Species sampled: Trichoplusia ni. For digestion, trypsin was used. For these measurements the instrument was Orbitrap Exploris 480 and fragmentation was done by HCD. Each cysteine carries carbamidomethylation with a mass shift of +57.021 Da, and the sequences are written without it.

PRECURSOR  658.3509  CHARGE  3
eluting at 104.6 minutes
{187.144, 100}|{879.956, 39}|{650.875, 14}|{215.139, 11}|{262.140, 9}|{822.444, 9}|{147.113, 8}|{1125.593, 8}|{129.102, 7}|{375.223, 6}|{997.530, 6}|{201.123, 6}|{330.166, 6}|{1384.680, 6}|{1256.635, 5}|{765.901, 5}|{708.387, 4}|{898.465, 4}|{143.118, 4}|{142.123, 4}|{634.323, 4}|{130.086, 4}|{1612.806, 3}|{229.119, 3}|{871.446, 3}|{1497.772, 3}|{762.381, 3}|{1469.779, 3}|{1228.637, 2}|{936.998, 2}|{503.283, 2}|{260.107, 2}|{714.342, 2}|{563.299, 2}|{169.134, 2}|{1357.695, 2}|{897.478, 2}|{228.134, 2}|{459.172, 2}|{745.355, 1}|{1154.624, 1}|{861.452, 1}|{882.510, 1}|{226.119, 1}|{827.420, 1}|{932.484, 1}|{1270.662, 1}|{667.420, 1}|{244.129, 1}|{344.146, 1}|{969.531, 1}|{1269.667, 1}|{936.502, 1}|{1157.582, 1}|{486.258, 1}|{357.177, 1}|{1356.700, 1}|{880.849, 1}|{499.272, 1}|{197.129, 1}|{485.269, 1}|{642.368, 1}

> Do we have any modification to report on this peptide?
Negative.

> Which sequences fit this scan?
TIDLDDVRLAVQMQLDK - firm, 99%

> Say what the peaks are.
129.102 -> y1-H2O, 130.086 -> y1-NH3, 147.113 -> y1, 187.144 -> a2, 197.129 -> b2-H2O, 201.123 -> ID-CO internal, 215.139 -> b2, 228.134 -> VQ internal, 229.119 -> ID internal, 244.129 -> y2-H2O, 260.107 -> QM internal, 262.140 -> y2, 330.166 -> b3, 344.146 -> DLD internal, 357.177 -> QLD internal, 375.223 -> y3, 459.172 -> DLDD internal, 485.269 -> y4-H2O, 486.258 -> y4-NH3, 503.283 -> y4, 634.323 -> y5, 650.875 -> y11 2+, 708.387 -> y12 2+, 745.355 -> y6-NH3, 762.381 -> y6, 765.901 -> y13 2+, 822.444 -> y14 2+, 861.452 -> y7, 871.446 -> y15-NH3 2+, 879.956 -> y15 2+, 932.484 -> y8, 936.502 -> y16 2+, 936.998 -> y16 2+ isotope

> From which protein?
Transcription initiation factor TFIID subunit 9 (LOC113503672, A0A7E5WMD9), residues 69 to 85.